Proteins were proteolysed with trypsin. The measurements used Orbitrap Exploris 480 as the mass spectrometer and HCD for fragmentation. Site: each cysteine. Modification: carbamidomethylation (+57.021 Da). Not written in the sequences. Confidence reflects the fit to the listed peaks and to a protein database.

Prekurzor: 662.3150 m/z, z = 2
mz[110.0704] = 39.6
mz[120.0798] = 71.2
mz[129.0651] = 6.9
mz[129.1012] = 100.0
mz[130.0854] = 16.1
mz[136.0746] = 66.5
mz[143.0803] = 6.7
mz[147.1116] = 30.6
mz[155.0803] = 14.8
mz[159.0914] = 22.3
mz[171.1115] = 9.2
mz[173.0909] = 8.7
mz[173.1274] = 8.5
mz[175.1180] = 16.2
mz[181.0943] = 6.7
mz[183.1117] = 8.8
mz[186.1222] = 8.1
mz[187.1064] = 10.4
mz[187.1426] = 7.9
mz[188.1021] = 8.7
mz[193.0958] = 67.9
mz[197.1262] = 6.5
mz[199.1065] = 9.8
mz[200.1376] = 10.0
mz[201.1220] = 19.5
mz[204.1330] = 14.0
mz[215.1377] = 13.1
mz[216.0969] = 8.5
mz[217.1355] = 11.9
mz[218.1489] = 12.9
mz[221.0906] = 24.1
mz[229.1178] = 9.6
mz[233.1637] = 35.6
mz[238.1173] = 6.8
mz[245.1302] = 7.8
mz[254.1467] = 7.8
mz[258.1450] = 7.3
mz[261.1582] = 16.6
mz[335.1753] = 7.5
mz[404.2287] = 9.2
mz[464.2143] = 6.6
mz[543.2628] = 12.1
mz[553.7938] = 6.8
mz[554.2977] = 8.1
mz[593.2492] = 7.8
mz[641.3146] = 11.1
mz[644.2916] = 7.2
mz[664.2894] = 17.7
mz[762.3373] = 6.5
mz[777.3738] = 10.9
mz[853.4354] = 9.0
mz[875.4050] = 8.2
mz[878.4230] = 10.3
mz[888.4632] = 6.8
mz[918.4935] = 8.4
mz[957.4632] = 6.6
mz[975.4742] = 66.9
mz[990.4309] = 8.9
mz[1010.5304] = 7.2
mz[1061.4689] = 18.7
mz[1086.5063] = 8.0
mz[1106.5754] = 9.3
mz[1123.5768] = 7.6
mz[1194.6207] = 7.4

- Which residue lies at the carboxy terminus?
  Lysine [K].

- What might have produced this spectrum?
  GYQPTLAEEMGK - very high

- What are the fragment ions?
  129.1012 y1-H2O, 193.0958 a2, 975.4742 y9, 136.0746 immonium Y, 147.1116 y1, 221.0906 b2, 664.2894 y6, 130.0854 y1-NH3, 204.1330 y2, 543.2628 y10-H2O^2+, 777.3738 y7, 187.1064 y2-NH3, 878.4230 y8, 186.1222 y2-H2O, 1086.5063 y10-NH3, 335.1753 y3, 957.4632 y9-H2O, 464.2143 y4